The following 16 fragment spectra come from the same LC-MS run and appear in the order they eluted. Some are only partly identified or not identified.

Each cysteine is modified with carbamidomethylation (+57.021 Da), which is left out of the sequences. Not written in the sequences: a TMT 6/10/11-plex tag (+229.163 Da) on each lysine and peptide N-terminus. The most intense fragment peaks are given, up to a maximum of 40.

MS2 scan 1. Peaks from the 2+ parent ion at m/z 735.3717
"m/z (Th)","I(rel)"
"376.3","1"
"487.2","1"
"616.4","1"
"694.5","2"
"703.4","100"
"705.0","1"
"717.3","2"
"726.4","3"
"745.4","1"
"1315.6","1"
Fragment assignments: 376.3 is y1 +K, 487.2 is b2 +QE, 616.4 is b3 +E, 745.4 is b4 +E, 726.4 is precursor-H2O++
Candidate: QEEEM(ox)MAK
Estimated probability: 0.45
Not ruled out: QEEEMM(ox)AK (0.45)
These differ only in where the modification sits.

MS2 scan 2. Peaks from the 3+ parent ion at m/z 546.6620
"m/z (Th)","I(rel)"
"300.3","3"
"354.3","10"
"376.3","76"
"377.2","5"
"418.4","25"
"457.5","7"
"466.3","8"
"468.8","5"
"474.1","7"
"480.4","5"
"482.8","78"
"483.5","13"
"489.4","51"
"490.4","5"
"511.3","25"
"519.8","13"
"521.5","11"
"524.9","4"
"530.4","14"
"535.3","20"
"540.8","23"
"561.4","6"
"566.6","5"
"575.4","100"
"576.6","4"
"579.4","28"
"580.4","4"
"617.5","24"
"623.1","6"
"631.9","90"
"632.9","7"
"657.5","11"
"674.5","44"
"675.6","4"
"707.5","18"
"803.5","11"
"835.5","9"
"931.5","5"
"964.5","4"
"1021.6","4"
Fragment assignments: 376.3 is y1 +K, 489.4 is y2 +L, 617.5 is y3 +Q, 674.5 is y4 +G, 803.5 is y5 +E, 931.5 is y6 +Q, 466.3 is y6++, 530.4 is y7++ +Q, 480.4 is b2 +HL, 579.4 is b3 +V, 707.5 is b4 +Q, 354.3 is b4++, 835.5 is b5 +Q, 418.4 is b5++, 964.5 is b6 +E, 482.8 is b6++, 1021.6 is b7 +G, 511.3 is b7++, 575.4 is b8++ +Q, 631.9 is b9++ +L, 657.5 is y4-NH3, 457.5 is y6-H2O++, 521.5 is y7-H2O++, 561.4 is b3-H2O, 540.8 is precursor-H2O+++, 377.2 is y1 M+1, 490.4 is y2 M+1, 580.4 is b3 M+1, 675.6 is y4 M+1
Candidate: HLVQQEGQLK
Estimated probability: 0.99
Not ruled out: nothing close

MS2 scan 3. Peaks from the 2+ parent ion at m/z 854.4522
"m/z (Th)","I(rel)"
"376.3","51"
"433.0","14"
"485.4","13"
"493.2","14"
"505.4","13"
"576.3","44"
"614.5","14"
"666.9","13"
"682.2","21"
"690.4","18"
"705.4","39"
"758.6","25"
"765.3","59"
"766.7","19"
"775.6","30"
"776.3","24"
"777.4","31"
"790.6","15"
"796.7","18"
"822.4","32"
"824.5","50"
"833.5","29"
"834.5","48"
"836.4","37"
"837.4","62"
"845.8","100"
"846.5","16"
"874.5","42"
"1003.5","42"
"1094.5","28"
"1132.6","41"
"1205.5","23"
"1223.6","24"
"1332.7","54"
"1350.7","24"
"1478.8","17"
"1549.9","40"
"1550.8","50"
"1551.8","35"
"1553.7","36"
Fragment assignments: 376.3 is y1 +K, 505.4 is y2 +E, 576.3 is y3 +A, 705.4 is y4 +E, 834.5 is y5 +E, 1094.5 is y7 +ME, 1223.6 is y8 +E, 690.4 is y9++ +R, 485.4 is b2 +VR, 614.5 is b3 +E, 874.5 is b5 +ME, 1003.5 is b6 +E, 1132.6 is b7 +E, 1332.7 is b9 +AE, 666.9 is b9++, 1205.5 is y8-H2O, 845.8 is precursor-H2O++
Candidate: VREMEEEAEK
Estimated probability: 0.99
Not ruled out: nothing close

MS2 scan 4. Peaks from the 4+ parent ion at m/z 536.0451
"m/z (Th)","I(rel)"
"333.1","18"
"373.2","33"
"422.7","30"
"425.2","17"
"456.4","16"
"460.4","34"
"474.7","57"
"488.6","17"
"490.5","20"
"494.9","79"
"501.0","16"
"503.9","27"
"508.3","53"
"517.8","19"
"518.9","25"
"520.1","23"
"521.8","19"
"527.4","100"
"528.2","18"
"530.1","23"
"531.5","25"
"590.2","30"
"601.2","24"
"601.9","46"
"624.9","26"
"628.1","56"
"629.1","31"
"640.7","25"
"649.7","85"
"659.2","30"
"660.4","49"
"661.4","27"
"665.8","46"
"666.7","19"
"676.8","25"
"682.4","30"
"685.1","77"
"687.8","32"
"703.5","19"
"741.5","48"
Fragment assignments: 425.2 is y3 +HLR, 682.4 is y5 +QE, 649.7 is y8++ +KEE, 685.1 is y9++ +A, 741.5 is y10++ +L, 494.9 is y10+++, 460.4 is b2 +TE, 531.5 is b3 +A, 660.4 is b4 +E, 601.9 is b7++ +LAK, 665.8 is b8++ +E, 661.4 is b4 M+1
Candidate: TEAELAKEEQEHLR
Estimated probability: 0.99
Not ruled out: nothing close

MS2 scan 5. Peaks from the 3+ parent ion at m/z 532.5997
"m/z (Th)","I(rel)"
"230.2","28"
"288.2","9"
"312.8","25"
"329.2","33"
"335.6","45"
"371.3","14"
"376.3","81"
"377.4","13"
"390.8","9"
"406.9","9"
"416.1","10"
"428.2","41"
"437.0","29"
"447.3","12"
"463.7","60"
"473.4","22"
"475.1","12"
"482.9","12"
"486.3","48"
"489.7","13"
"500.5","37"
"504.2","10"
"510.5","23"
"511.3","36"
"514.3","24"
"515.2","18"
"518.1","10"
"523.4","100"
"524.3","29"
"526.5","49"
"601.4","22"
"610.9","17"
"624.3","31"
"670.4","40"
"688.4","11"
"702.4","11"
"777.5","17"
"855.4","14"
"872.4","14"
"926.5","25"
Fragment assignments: 376.3 is y1 +K, 523.4 is y2 +M(ox), 670.4 is y3 +F, 335.6 is y3++, 371.3 is y4++ +A, 406.9 is y5++ +A, 855.4 is b5, 428.2 is b5++, 926.5 is b6 +A, 463.7 is b6++, 610.9 is b8++ +FM(ox), 377.4 is y1 M+1, 524.3 is y2 M+1
Candidate: YEDM(ox)AAFM(ox)K
Estimated probability: 0.99
Not ruled out: nothing close

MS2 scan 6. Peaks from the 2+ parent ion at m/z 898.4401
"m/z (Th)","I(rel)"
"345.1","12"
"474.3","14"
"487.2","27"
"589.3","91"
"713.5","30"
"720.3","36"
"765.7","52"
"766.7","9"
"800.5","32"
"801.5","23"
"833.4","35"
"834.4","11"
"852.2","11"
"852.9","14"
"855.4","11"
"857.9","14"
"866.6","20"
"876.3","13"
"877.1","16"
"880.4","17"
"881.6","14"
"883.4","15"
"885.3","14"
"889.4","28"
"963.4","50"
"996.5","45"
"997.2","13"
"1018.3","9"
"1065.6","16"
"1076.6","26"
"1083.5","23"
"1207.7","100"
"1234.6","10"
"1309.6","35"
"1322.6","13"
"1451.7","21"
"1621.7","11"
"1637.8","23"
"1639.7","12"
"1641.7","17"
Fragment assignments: 487.2 is y4, 713.5 is y6 +PE, 800.5 is y7 +S, 963.4 is y8 +Y, 1076.6 is y9 +L, 1207.7 is y10 +M, 1322.6 is y11 +D, 1451.7 is y12 +E, 345.1 is b1 +D, 474.3 is b2 +E, 589.3 is b3 +D, 720.3 is b4 +M, 833.4 is b5 +L, 996.5 is b6 +Y, 1083.5 is b7 +S, 1309.6 is b9 +PE, 1621.7 is b12 +LAQ, 889.4 is precursor-H2O++, 834.4 is b5 M+1
Candidate: DEDMLYSPELAQR
Estimated probability: 0.99
Not ruled out: nothing close

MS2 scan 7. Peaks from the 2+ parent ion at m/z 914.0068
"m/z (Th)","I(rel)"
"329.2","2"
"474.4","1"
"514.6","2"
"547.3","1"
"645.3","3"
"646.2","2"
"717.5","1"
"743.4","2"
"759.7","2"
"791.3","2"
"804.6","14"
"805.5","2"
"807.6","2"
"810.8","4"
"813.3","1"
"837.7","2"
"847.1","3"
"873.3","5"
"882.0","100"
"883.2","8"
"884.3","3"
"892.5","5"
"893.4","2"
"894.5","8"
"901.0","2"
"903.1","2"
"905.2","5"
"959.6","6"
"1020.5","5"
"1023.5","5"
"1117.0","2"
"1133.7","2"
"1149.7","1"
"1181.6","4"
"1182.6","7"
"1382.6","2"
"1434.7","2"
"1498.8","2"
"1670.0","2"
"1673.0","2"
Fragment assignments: 717.5 is y4, 804.6 is y5 +S, 1020.5 is y7 +TD, 1133.7 is y8 +L, 1498.8 is y11 +AM(ox)F, 547.3 is b3 +VAM(ox), 807.6 is b5 +FL, 1023.5 is b7 +TD, 1434.7 is b11-NH3, 905.2 is precursor-H2O++, 805.5 is y5 M+1
Candidate: VAM(ox)FLTDSNNIK
Estimated probability: 0.99
Not ruled out: nothing close

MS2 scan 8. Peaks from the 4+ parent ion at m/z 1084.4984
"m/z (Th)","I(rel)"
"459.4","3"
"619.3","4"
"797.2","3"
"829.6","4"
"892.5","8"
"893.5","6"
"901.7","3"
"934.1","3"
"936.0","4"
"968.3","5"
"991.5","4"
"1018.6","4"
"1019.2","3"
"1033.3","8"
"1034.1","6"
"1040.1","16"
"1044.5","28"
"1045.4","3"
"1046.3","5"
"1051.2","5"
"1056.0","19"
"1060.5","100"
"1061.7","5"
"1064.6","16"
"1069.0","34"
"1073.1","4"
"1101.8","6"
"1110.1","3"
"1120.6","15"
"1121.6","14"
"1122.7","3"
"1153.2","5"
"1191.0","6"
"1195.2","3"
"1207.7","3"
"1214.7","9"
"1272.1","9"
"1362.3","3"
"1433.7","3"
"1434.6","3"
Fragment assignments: 934.1 is y12++, 829.6 is y16+++, 968.3 is y20+++, 619.3 is b3 +EFI, 892.5 is b6 +TGD, 991.5 is b7 +V, 1120.6 is b8 +E, 1433.7 is b11 +PTD, 1018.6 is b16++, 1033.3 is y14-H3PO4++, 1101.8 is y15-H3PO4++, 1040.1 is y22+++ or y23-H3PO4+++, 1060.5 is precursor-H3PO4++++, 893.5 is b6 M+1, 1434.6 is b11 M+1
Candidate: EFITGDVEPTDAESEWHS(ph)ENEEEEKLAGDM(ox)K
Estimated probability: 0.70
Not ruled out: EFITGDVEPTDAES(ph)EWHSENEEEEKLAGDM(ox)K (0.20)
These differ only in where the modification sits.

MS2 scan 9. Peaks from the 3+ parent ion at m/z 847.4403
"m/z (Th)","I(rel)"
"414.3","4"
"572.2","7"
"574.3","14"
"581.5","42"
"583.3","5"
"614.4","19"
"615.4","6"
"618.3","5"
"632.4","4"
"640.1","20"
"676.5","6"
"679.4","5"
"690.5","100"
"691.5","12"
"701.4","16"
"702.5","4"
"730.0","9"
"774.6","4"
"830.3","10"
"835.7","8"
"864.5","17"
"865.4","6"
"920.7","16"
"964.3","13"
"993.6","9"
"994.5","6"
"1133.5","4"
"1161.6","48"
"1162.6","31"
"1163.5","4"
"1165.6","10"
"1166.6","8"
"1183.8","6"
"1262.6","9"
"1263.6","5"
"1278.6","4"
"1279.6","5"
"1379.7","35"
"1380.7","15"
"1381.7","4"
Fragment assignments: 614.4 is y5, 701.4 is y6 +S, 864.5 is y7 +Y, 993.6 is y8 +E, 1161.6 is y10 +PA, 581.5 is y10++, 1262.6 is y11 +T, 414.3 is b2 +AI, 1165.6 is b9, 583.3 is b9++, 1278.6 is b10 +L, 640.1 is b10++, 1379.7 is b11 +T, 690.5 is b11++, 774.6 is b13++ +PA, 920.7 is b15++ +EY, 964.3 is b16++ +S, 1183.8 is b20++, 679.4 is y12-H2O++, 730.0 is b12-H2O++, 615.4 is y5 M+1, 702.5 is y6 M+1, 865.4 is y7 M+1, 994.5 is y8 M+1, 1162.6 is y10 M+1, 1166.6 is b9 M+1, 1263.6 is y11 M+1, 1380.7 is b11 M+1
Candidate: AILGSYDSELTPAEYSPQLTR
Estimated probability: 0.90
Not ruled out: nothing close

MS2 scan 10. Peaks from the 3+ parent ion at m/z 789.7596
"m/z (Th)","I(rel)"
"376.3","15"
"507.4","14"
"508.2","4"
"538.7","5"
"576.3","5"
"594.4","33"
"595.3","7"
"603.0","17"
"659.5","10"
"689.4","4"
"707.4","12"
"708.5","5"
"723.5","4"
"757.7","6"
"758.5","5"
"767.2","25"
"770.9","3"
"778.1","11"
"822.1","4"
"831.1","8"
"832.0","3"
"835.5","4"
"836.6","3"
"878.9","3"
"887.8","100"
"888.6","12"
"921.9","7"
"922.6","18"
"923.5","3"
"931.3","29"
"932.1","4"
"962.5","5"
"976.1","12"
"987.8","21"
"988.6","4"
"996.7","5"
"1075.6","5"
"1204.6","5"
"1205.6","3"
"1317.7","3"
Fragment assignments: 376.3 is y1 +K, 507.4 is y2 +M, 594.4 is y3 +S, 707.4 is y4 +L, 835.5 is y5 +Q, 922.6 is y6 +S, 962.5 is b6, 1075.6 is b7 +I, 1204.6 is b8 +E, 603.0 is b8++, 1317.7 is b9 +L, 659.5 is b9++, 723.5 is b10++ +Q, 767.2 is b11++ +S, 831.1 is b12++ +Q, 887.8 is b13++ +L, 931.3 is b14++ +S, 996.7 is b15++ +M, 576.3 is y3-H2O, 689.4 is y4-H2O, 987.8 is b15-H2O++, 508.2 is y2 M+1, 595.3 is y3 M+1, 708.5 is y4 M+1, 923.5 is y6 M+1, 1205.6 is b8 M+1
Candidate: TM(ox)QNLEIELQSQLSMK
Estimated probability: 0.99
Not ruled out: nothing close

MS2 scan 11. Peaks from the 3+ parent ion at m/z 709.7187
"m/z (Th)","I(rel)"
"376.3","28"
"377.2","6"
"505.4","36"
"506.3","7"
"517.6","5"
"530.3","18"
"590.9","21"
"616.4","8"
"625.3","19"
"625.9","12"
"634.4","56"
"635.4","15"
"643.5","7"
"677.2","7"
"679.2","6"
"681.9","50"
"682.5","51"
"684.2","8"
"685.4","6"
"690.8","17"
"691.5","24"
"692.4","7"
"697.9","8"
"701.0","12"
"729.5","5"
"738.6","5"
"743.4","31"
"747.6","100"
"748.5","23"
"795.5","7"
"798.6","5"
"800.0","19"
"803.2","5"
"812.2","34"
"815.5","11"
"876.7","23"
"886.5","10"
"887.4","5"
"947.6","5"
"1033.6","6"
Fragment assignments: 376.3 is y1 +K, 505.4 is y2 +E, 634.4 is y3 +E, 947.6 is y6 +SLL, 815.5 is b6, 886.5 is b7 +A, 1033.6 is b8 +F, 590.9 is b9++ +M(ox), 690.8 is b11++ +SL, 812.2 is b13++ +LE, 616.4 is y3-H2O, 729.5 is y4-H2O, 625.3 is b10-H2O++, 681.9 is b11-H2O++, 738.6 is b12-H2O++, 747.6 is b12++ or y4, 876.7 is b14++ or y14-H2O++, 377.2 is y1 M+1, 506.3 is y2 M+1, 635.4 is y3 M+1, 887.4 is b7 M+1
Candidate: QGADTLAFM(ox)SLLEEK
Estimated probability: 0.99
Not ruled out: nothing close

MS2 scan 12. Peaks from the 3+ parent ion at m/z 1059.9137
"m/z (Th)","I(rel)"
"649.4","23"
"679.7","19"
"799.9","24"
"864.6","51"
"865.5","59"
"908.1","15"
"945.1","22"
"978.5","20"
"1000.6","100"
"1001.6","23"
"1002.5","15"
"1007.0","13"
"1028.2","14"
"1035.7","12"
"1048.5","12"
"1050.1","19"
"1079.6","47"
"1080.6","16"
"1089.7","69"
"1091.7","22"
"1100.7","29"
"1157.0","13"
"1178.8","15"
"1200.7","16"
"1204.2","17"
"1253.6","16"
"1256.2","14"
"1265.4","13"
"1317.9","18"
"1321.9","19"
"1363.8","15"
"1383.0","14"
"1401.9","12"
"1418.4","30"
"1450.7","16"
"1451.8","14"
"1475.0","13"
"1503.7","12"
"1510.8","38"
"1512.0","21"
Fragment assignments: 649.4 is y3 +LCK, 865.5 is y5 +SE, 978.5 is y6 +I, 1079.6 is y7 +T, 1178.8 is y8 +V, 1363.8 is y10 +GQ, 1450.7 is y11 +S, 1089.7 is y15++, 1204.2 is y17++ +ND, 1253.6 is y18++ +V, 1383.0 is y20++ +EE, 1418.4 is y21++ +A, 679.7 is b8++, 799.9 is b10++ +LQ, 864.6 is b11++ +E, 908.1 is b12++ +S, 1050.1 is b15++ +GQV, 1100.7 is b16++ +T, 1157.0 is b17++ +I, 1200.7 is b18++ +S, 1265.4 is b19++ +E, 1321.9 is b20++ +L, 1401.9 is b21++ +C, 1091.7 is b16-H2O++, 1256.2 is b19-H2O++, 1000.6 is b14++ or b7, 1080.6 is y7 M+1, 1451.8 is y11 M+1
Candidate: LAEEVNDKLQESGQVTISELCK
Estimated probability: 0.99
Not ruled out: nothing close

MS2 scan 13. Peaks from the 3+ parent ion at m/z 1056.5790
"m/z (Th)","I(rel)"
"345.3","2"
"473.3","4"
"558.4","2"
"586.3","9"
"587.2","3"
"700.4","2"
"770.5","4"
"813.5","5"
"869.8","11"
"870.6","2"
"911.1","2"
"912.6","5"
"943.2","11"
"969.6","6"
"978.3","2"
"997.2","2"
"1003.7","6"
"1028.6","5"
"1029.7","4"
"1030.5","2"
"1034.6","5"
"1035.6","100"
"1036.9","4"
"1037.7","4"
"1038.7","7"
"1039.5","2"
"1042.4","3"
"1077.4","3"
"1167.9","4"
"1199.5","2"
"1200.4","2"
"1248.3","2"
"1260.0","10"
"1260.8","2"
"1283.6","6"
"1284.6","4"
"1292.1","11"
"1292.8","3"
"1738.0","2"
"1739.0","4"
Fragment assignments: 1738.0 is y13, 869.8 is y13++, 1292.1 is y21++, 345.3 is b1 +D, 473.3 is b2 +Q, 586.3 is b3 +I, 770.5 is b5 +PS, 1248.3 is b19++, 969.6 is y8-NH3, 943.2 is y14++ or b13++, 587.2 is b3 M+1
Candidate: DQIPSPGLM(ox)VFPKPVTALEYTFSR
Estimated probability: 0.90
Not ruled out: nothing close

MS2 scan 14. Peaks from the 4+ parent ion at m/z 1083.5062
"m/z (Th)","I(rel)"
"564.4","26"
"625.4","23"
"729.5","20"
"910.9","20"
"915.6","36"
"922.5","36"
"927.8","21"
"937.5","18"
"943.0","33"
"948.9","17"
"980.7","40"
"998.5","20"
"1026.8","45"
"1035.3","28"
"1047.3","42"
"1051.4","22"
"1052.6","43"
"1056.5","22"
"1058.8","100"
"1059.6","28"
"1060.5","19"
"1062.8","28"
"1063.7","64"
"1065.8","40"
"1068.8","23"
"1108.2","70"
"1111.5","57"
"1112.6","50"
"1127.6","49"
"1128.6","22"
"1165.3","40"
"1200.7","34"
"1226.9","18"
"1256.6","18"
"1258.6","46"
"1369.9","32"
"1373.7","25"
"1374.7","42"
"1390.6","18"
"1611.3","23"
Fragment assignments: 625.4 is y5, 1111.5 is y9, 1258.6 is y10 +F, 1373.7 is y11 +D, 729.5 is b5, 1056.5 is b8 +PTE, 1127.6 is b9 +A, 564.4 is b9++, 1256.6 is b10 +E, 1369.9 is b11 +L, 1108.2 is b18++, 1058.8 is y19++ or b17++, 1112.6 is y9 M+1, 1128.6 is b9 M+1
Candidate: SLGQNPTEAELQDM(ox)INEVDADGNGTIDFPEFLTM(ox)MAR
Estimated probability: 0.45
Not ruled out: SLGQNPTEAELQDM(ox)INEVDADGNGTIDFPEFLTMM(ox)AR (0.45)
These differ only in where the modification sits.

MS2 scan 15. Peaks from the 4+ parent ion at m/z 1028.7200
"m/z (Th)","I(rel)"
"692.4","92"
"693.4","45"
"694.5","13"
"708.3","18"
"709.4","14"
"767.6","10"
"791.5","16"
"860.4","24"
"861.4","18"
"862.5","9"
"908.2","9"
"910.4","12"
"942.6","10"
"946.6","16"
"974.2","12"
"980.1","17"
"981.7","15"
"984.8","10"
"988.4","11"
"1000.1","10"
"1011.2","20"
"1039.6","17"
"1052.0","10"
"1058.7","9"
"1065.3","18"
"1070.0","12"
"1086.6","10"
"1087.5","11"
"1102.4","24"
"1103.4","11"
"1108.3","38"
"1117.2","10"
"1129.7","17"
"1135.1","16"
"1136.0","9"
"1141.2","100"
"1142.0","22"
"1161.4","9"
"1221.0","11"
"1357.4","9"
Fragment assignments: 692.4 is y6, 791.5 is y7 +V, 1117.2 is y20++, 860.4 is b5, 1086.6 is b7 +PE, 693.4 is y6 M+1
Candidate: CVEELPEWNFDGSSTLQSEGSNSDM(ox)YLVPAAMFR
Estimated probability: 0.60
Not ruled out: nothing close

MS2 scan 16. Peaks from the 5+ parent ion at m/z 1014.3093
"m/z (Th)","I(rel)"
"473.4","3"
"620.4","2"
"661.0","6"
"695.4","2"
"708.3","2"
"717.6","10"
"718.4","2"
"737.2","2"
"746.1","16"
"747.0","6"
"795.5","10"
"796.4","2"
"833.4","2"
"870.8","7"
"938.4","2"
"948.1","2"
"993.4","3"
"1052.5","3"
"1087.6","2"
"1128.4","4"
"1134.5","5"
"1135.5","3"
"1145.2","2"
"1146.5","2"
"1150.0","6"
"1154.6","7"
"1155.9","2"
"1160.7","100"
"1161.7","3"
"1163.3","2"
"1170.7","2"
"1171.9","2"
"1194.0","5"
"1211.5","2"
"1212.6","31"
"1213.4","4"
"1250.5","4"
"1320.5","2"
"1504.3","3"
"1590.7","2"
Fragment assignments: 473.4 is y2 +PK, 620.4 is y3 +F, 1212.6 is y8, 1052.5 is y25+++, 1160.7 is y28+++ +PQV, 833.4 is b5, 1134.5 is b8 +ADD, 717.6 is b10++ +WL, 746.1 is b11++ +G, 795.5 is b12++ +V, 1135.5 is b8 M+1, 1213.4 is y8 M+1
Candidate: EAM(ox)QQADDWLGVPQVITPEEIIHPDVDEHSVMTYLSQFPK
Estimated probability: 0.90
Not ruled out: nothing close

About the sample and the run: In terms of species, the sample is from Homo sapiens. The sample: fraction: 5. Cleavage enzyme: trypsin. Data were collected with CID fragmentation on Orbitrap Fusion Lumos. Fragment tolerance: 0.5 m/z.